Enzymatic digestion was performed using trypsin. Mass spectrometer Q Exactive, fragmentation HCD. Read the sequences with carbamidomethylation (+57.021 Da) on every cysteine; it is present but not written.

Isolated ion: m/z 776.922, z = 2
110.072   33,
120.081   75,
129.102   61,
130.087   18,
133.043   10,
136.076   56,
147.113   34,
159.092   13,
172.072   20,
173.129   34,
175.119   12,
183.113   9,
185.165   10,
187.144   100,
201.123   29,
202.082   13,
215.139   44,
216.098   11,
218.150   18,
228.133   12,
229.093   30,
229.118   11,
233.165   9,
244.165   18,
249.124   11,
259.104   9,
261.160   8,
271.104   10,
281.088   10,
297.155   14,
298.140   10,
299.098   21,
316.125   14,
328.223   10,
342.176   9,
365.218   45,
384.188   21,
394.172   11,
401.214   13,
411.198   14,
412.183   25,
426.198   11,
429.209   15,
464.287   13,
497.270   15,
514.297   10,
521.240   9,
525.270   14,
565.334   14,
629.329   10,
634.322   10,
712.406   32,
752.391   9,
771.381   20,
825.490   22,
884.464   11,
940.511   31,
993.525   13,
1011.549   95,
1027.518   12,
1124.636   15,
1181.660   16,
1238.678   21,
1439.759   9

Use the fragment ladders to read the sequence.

Precursor record: m/z 776.922 | charge 2+ | neutral mass 1551.829 Da.

The y ladder begins at 19.018 (water plus a proton) and is read from the C-terminus:
y1 147.113: +128.095 = K
y2 218.150: +71.037 = A
y3 365.218: +147.068 = F
y4 464.287: +99.069 = V
y5 565.334: +101.047 = T
y6 712.406: +147.072 = F
y7 825.490: +113.084 = L/I
y8 940.511: +115.021 = D
y9 1011.549: +71.038 = A
y10 1124.636: +113.087 = L/I
y11 1181.660: +57.024 = G
y12 1238.678: +57.018 = G
y14 1439.759: +201.081 = possibly N + S (order not shown)
Subtract the last y ion from the whole peptide (MH+): 113.08 = L/I

The b series is read from the N-terminus and starts from a proton (1.007):
b2 201.123: +200.116 = possibly L/I + S, or T + V (order not shown)
b(n) 429.209: +228.086 = possibly M + P, or N + N (order not shown)

Joining the ladders at b 201.123 and y 1439.759: 87.04 = S
Joining the ladders at b 201.123 and y 1238.678: 114.04 = N

The match is the peptide ISNGGIADIFTVFAK. Its calculated mass is 1551.830 Da. Caveat: nothing in these steps tells L from I.

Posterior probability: 99%
Annotated peaks: y(9) = 1011.549, imm F = 120.081, y(1)-H2O = 129.102, y(3) = 365.218, y(1) = 147.113, a(2) = 173.129, y(6) = 712.406, y(8) = 940.511, internal NGG = 229.093, b(2) = 201.123, b(5)-NH3 = 412.183, y(7) = 825.490, y(12) = 1238.678, internal NG = 172.072, y(1)-NH3 = 130.087, y(2) = 218.150, y(11) = 1181.660, y(10) = 1124.636, y(9)-H2O++ = 497.270, b(5) = 429.209, b(5)-H2O = 411.198, y(5) = 565.334, b(6)-NH3 = 525.270, internal SNGG = 316.125, b(3)-H2O = 297.155, y(4) = 464.287, a(5) = 401.214, internal SN = 202.082, internal GGI = 228.133, internal FT = 249.124, internal DI = 229.118, b(3)-NH3 = 298.140, b(2)-H2O = 183.113, internal SNG = 259.104, internal IF-CO = 233.165, y(14) = 1439.759, internal NGGI = 342.176, internal IF = 261.160